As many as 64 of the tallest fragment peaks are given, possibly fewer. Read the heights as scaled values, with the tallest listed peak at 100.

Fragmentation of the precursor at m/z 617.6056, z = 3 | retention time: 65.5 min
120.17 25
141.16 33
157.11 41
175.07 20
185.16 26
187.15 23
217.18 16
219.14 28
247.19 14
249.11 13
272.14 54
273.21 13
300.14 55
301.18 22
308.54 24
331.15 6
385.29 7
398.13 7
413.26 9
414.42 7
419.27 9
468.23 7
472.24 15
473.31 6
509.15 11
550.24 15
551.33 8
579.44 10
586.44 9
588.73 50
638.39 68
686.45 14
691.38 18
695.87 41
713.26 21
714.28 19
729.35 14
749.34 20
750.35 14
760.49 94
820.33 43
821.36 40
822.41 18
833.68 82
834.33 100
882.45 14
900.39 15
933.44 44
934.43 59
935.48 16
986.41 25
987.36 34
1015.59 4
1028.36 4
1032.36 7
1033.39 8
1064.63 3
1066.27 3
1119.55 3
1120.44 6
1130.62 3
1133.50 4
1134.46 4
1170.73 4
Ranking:
1. SPFEDSRGYMMMFPR: 0.99
Formula: C81H119N21O23S3; Calculated mass: 1849.7950 Da; Protein's organism: Mus musculus; Neutral mass: 1849.795 Da
Peak identities:
y13 2+ 834.33
y12 2+ 760.49
y10 2+ 638.39
y2 272.14
y14 3+ 588.73
a2 or y1-H2O 157.11
y11 2+ 695.87
b2 185.16
immonium F 120.17
y1 175.07
y4 550.24
y14 2+ 882.45
y3 419.27
y8 1032.36

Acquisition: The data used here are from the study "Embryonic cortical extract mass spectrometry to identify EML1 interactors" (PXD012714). The specimen is from Mus musculus. Experimental condition: strain: Swiss; material: embryonic cerebral cortex lysate; time: embryonic day 13.5; extract: Strep-Tactin pull-down, on-bead tryptic digest. The enzyme used for digestion was trypsin. MS/MS on Orbitrap Fusion, fragmentation by HCD. MS2 resolution: low (0.5 m/z tolerance).